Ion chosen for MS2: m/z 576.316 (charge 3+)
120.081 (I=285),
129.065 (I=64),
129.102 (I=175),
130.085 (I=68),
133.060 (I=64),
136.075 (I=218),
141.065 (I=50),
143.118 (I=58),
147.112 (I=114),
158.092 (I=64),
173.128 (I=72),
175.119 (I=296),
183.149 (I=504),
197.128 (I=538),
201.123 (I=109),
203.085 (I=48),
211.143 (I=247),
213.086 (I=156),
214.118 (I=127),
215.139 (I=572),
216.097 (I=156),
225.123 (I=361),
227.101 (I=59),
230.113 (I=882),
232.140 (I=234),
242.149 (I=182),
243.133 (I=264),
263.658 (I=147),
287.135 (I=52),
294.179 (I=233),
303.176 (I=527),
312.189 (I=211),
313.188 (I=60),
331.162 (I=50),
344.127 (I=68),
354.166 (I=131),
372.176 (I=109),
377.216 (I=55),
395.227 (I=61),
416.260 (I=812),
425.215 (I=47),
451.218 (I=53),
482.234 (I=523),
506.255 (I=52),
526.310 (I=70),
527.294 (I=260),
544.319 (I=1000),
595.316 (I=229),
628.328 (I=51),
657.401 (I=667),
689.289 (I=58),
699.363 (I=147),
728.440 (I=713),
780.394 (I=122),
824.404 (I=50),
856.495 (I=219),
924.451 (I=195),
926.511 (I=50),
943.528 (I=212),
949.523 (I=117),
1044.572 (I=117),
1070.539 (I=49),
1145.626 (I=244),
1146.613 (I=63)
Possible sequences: {"ELEPITTSQALQIAGR": "99%"}
Mods: none
Chemical formula: C74H127N21O26
Calculated mass: 1725.9261 Da
Backbone bonds with an ion: 13 of 15
From protein: ATP-dependent RNA helicase SUPV3L1, mitochondrial (Supv3l1, Q80YD1)
Residues: 455-470
Organism: Mus musculus
Neutral mass: 1725.926 Da
What each peak is: 544.319 -> y5; 416.260 -> y4; 728.440 -> y7; 657.401 -> y6; 215.139 -> a2; 303.176 -> y3; 183.149 -> int(PI-CO); 225.123 -> b2-H2O; 175.119 -> y1; 243.133 -> b2; 527.294 -> y5-NH3; 211.143 -> int(PI); 1145.626 -> y11; 232.140 -> y2; 294.179 -> int(PIT-H2O); 856.495 -> y8; 943.528 -> y9; 312.189 -> int(PIT); 242.149 -> int(LQ); 216.097 -> int(SQ); 354.166 -> b3-H2O; 1044.572 -> y10; 372.176 -> b3; 129.065 -> int(AG); 158.092 -> y1-NH3; 313.188 -> int(QAL); 227.101 -> int(EP); 451.218 -> b4-H2O; 287.135 -> int(SQA); 628.328 -> int(PITTSQ); 926.511 -> y9-NH3; 1070.539 -> b10
Probably co-isolated: MALEGMGIGSGQLGYSR, charge 3, m/z 576.28; its peaks: 203.085 -> b2; 425.215 -> y3; 482.234 -> y4; 595.316 -> y5; 780.394 -> y7; 924.451 -> y9

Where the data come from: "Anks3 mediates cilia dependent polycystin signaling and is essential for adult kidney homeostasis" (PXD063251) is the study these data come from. Origin (species): Mus musculus. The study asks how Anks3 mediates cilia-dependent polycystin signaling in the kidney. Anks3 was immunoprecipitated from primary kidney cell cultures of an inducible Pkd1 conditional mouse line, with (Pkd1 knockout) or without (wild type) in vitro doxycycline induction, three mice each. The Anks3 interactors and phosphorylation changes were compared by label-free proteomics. Recorded for this sample: strain: Pkd1 flox/flox; Pax8rtTA; TetOCre; material: primary kidney cell culture; extract: anti-Anks3 immunoprecipitate, 75 kDa gel band. Peptides were produced with trypsin as the protease. The instrument was Q Exactive Plus.